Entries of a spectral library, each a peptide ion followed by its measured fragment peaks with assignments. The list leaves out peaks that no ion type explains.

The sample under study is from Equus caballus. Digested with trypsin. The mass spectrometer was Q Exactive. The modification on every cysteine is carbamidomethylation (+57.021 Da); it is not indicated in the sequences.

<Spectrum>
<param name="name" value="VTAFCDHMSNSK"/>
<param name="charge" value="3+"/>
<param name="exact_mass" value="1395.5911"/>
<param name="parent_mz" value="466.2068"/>
<mzs>110.072 120.081 129.103 130.087 133.044 145.098 147.113 155.082 173.093 173.129 183.114 191.119 201.124 216.135 219.113 234.146 253.095 276.065 348.189 413.125 435.223 489.693 563.229 566.263 598.745 703.320 818.345 978.379 1125.448 1126.445</mzs>
<intensities>20 100 34 26 13 47 33 5 19 32 9 27 17 4 3 12 4 3 5 8 10 14 15 13 5 15 8 15 4 5</intensities>
<annotation>"imm H" "imm F" "y1-H2O" "y1-NH3" "imm C(cam)" "int. TA-CO" "y1" "int. TA-H2O" "int. TA" "a2" "b2-H2O" "int. AF-CO" "b2" "y2-H2O" "int. AF" "y2" "int. DH" "int. CD" "y3" "int. CDH" "y4" "y8++" "y9++" "y5" "y10++" "y6" "y7" "y8" "y9" "y9 isotope"</annotation>
</Spectrum>
Confidence: confident, 99%